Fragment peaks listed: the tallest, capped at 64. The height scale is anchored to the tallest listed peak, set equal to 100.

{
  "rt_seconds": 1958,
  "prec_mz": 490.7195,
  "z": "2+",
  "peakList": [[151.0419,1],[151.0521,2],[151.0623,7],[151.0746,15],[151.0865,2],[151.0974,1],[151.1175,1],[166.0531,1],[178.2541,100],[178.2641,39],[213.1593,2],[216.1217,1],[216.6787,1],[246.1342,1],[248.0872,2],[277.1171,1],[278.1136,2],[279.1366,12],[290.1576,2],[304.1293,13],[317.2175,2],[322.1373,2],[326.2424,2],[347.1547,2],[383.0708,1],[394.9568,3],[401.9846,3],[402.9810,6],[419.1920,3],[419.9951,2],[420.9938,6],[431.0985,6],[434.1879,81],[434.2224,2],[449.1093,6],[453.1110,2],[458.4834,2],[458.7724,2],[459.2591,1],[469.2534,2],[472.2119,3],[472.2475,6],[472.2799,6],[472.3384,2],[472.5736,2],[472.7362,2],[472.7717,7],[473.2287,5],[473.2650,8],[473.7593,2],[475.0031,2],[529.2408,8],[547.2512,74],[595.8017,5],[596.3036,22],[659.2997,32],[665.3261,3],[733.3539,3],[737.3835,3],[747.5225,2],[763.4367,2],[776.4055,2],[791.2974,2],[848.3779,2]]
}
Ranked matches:
  ASYPGASVDN (prob. 0.99)
Chemical formula: C41H61N11O17
Mass error: -0.2 ppm
Explained intensity: 40%
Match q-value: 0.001
Observed mass: 979.424 Da
Stretches of unproven order: A1-Y3, G5-A6
Peak identities: 248.09 y2 | 304.13 b3-H2O | 322.14 b3 | 347.15 y3 | 419.19 b4 | 434.19 y4 | 529.24 b6-H2O | 547.25 b6 | 659.30 y7 | 733.35 b8 | 848.38 b9

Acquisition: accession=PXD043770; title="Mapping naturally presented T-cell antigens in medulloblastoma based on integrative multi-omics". organism=Homo sapiens. These are peptides measured without any protease digest. Instrument: Orbitrap Fusion Lumos, CID.